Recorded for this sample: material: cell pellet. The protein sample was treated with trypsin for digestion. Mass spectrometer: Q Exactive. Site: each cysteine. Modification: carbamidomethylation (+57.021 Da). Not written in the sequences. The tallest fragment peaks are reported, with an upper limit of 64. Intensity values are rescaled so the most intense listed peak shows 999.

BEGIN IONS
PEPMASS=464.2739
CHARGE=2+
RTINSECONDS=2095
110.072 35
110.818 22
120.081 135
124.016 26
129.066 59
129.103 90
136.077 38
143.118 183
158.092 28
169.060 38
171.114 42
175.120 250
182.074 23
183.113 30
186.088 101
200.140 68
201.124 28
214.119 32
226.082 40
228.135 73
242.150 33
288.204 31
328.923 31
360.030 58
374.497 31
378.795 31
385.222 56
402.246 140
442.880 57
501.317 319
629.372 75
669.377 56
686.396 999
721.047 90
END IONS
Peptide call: AGIGQVNIR
Probability correct: 99%
Modifications: none
Formula: C39H70N14O12
Explained intensity: 76%
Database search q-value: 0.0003
Source protein: DUF4097 domain-containing protein (HMPREF9195_00903, A0AA87NQZ9)
Neutral mass: 926.533 Da
Order not shown by the fragments: A1-G2
Fragment ions: {"129.066": "b2", "143.118": "internal GI-CO", "158.092": "y1-NH3", "171.114": "internal GI", "175.120": "y1", "186.088": "internal GQ", "200.140": "internal QV-CO", "214.119": "internal VN", "228.135": "internal QV", "242.150": "b3", "288.204": "y2", "385.222": "y3-NH3", "402.246": "y3", "501.317": "y4", "629.372": "y5", "669.377": "y6-NH3", "686.396": "y6"}